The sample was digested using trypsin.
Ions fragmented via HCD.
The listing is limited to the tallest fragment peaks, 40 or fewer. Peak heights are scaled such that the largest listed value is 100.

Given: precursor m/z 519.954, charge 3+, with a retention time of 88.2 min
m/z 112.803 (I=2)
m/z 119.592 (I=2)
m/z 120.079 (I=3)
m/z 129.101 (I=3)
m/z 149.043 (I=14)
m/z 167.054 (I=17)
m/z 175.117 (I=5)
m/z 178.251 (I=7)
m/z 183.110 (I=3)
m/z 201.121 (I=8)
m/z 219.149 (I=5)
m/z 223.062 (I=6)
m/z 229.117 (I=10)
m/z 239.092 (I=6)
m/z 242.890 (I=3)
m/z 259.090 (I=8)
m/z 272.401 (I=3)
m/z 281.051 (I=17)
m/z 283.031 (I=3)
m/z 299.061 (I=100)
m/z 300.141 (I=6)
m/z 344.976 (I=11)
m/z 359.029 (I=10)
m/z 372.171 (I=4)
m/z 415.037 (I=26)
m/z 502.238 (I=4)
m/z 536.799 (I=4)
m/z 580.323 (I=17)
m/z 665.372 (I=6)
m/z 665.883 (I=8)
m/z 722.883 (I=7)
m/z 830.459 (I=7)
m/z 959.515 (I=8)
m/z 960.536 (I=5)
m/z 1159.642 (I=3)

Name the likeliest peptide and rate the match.
IDAVSLEEVDKLAR (prob. 0.99)

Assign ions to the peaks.
- y1, 175.117
- a2, 201.121
- b2, 229.117
- y9^2, 536.799
- y10^2, 580.323
- y12^2, 665.372
- y13^2, 722.883
- y7, 830.459
- y8, 959.515
- y10, 1159.642

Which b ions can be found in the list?
b2.

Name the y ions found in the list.
y1, y7, y8, y9, y10, y12 and y13.

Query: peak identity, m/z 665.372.
The signal at m/z 665.372 corresponds to y12^2, namely the last 12 residues (AVSLEEVDKLAR), charge 2+.